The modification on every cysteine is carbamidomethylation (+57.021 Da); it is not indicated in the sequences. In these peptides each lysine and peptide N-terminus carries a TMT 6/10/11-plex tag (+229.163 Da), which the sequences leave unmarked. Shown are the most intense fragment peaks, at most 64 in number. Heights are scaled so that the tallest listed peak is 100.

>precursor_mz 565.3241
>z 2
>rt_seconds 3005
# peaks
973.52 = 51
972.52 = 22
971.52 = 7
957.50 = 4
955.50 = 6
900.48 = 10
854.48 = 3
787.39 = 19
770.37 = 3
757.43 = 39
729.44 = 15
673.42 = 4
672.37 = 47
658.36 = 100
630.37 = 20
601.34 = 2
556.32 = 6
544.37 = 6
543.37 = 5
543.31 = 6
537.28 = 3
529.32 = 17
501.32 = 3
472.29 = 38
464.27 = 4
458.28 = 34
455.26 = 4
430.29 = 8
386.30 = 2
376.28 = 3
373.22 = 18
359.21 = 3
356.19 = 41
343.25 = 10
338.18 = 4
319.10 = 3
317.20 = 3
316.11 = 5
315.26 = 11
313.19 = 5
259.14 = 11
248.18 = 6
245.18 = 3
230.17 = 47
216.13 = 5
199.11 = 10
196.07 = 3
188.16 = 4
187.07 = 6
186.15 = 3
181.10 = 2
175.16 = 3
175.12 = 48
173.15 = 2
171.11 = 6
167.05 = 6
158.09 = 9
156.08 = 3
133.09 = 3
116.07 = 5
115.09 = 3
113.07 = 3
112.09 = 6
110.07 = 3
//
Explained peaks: y1 +R = 175.12 | y3 +PT = 373.22 | y4 +V = 472.29 | y6 +AE = 672.37 | y7 +D = 787.39 | b1 +L = 343.25 | b2 +D = 458.28 | b3 +A = 529.32 | b4 +E = 658.36 | b5 +V = 757.43 | b6 +P = 854.48 | y1-NH3 = 158.09 | y2-NH3 = 259.14 | y3-NH3 = 356.19 | y4-NH3 = 455.26 | y7-NH3 = 770.37 | a1 = 315.26 | a2 = 430.29 | a3 = 501.32 | a4 = 630.37 | a5 = 729.44 | p-H2O++ = 556.32 | int PT-CO = 171.11 | int PT-H2O = 181.10 | int DA = 187.07 | int PT = 199.11 | int DAE = 316.11 | R-NH3 immonium = 112.09 | cleaved tag = 230.17
Peptide matches:
  LDAEVPTR	0.99
Molecular formula: C46[13C]4H85N12[15N]O16
Precursor error: -0.5 ppm
Matched intensity: 74%
Bonds covered: 7 of 7
Protein: Plakophilin-1 (PKP1, Q13835)
Measured neutral mass: 1128.634 Da
Residues the ladder does not order: none

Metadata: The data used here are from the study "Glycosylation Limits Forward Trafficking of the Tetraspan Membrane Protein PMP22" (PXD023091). Organism(s): Homo sapiens. Recorded for this sample: strain: HEK293; material: cell lysate; treatment: anti-myc co-immunoprecipitation (PMP22 bait); extract: anti-myc immunoprecipitate; method: TMT 6-plex, MudPIT LC-MS/MS. enzyme=trypsin. The data were collected using HCD fragmentation.